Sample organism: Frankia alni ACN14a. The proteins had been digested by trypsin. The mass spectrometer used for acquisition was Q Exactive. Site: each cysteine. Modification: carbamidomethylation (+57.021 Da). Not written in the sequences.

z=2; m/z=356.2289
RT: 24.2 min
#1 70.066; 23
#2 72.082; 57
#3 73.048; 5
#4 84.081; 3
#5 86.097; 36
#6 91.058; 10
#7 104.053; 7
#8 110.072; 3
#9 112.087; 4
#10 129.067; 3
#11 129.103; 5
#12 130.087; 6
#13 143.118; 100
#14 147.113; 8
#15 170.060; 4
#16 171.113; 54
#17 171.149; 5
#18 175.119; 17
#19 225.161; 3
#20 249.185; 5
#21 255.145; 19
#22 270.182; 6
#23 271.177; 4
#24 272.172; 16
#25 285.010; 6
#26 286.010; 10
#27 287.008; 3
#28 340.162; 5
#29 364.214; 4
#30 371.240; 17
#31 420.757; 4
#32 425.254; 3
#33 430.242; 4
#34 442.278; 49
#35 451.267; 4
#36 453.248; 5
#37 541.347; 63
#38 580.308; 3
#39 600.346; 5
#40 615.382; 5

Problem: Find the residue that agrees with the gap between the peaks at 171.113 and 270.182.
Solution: Difference 99.069, in line with valine (V) (residue mass 99.068).

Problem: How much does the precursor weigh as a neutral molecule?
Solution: 710.443 Da, obtained as 2 × (m/z − 1.00728).

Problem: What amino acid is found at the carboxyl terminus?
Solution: The residue is arginine (R).

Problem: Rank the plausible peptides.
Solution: {"AVVAVPR": "99%"}

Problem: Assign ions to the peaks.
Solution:
immonium P: 70.07
immonium V: 72.08
immonium R-NH3: 112.09
a2: 143.12
b2: 171.11
y1: 175.12
y2-NH3: 255.15
b3: 270.18
y5 2+: 271.18
y2: 272.17
y3: 371.24
y4-NH3: 425.25
y4: 442.28
y5: 541.35

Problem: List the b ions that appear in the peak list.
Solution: b2 and b3.

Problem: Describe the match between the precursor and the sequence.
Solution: The computed m/z is 356.2292; the error is therefore -0.9 ppm.

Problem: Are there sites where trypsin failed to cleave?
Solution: Zero.

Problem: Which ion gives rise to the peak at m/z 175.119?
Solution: The signal at m/z 175.119 corresponds to y1, namely the last residue (R), charge 1+.